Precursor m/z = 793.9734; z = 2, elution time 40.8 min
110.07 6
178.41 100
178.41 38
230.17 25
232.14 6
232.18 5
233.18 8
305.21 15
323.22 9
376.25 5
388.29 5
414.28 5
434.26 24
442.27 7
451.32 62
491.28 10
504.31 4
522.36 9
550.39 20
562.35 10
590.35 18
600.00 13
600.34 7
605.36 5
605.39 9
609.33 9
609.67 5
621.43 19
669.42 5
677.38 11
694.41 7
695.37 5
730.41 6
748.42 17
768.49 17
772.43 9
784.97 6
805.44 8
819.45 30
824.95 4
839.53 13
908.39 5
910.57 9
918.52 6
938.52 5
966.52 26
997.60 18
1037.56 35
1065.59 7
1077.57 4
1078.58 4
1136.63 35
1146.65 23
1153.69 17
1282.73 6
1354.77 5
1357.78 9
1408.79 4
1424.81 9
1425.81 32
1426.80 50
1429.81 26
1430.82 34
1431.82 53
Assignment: [TMTpro]-EGVSAAFAVK[TMTpro]
Match confidence: 0.99
PTMs: a TMTpro tag on the N-terminus and a TMTpro tag on K10
Molecular formula: C60[13C]14H121N13[15N]4O20
Error: -0.2 ppm
Bond coverage: 9 of 9
Order taken from the database: none
Ion assignments: y1 451.32, b9 1136.63, b8 1037.56, b6 819.45, b7 966.52, b1 434.26, y2 550.39, y3 621.43, y7 997.60, b3 590.35, b5 748.42, y9 1153.69, y4 768.49, intact tag 305.21, y5 839.53, b4 677.38, b2 491.28, a3 562.35, y6 910.57, b5-H2O 730.41, prec-H2O^2+ 784.97, a7 938.52

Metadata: Species sampled: Homo sapiens. Experimental condition: strain: HCT116; material: cell lysate; extract: soluble fraction after 48-58 °C heat gradient; multiplexed treatments: water control, O-acetyl-ADP-ribose, ADP-ribose, nicotinamide, NAD, AMP (1 mM each). Digest: trypsin. Precursors were fragmented using HCD; instrument: Orbitrap Fusion Lumos.